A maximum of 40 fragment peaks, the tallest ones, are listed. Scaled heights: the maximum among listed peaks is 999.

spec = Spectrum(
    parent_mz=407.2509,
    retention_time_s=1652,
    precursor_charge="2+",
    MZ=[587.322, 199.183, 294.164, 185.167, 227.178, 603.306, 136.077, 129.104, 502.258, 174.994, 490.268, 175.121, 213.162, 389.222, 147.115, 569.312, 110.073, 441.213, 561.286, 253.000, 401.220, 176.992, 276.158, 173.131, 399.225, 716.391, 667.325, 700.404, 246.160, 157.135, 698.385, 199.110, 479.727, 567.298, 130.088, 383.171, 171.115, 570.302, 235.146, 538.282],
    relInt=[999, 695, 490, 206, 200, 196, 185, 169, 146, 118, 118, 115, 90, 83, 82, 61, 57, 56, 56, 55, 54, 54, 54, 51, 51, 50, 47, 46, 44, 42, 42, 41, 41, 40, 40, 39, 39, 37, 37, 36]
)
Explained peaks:
129.10: y1-H2O
130.09: y1-NH3
147.12: y1
171.12: int PT-CO
199.11: int PT
199.18: a2
227.18: b2
294.16: y6^2+
389.22: y4
441.21: int PTNGA
490.27: y5
569.31: y6-H2O
587.32: y6
700.40: y7
Sequences that fit:
1) ILPTNGAK - 99%
Mods: none
Theoretical neutral mass: 812.4756 Da
Intensity explained: 62%
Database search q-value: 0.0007
Observed mass: 812.487 Da

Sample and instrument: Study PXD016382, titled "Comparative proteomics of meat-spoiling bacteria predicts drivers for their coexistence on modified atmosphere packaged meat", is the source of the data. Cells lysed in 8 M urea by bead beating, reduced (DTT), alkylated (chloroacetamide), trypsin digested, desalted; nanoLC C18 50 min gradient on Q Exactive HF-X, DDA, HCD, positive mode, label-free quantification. Sample details: material: bacterial cells; medium: meat simulation medium; time: exponential growth phase. Digest: trypsin. Spectra from Q Exactive HF-X, fragmentation method HCD.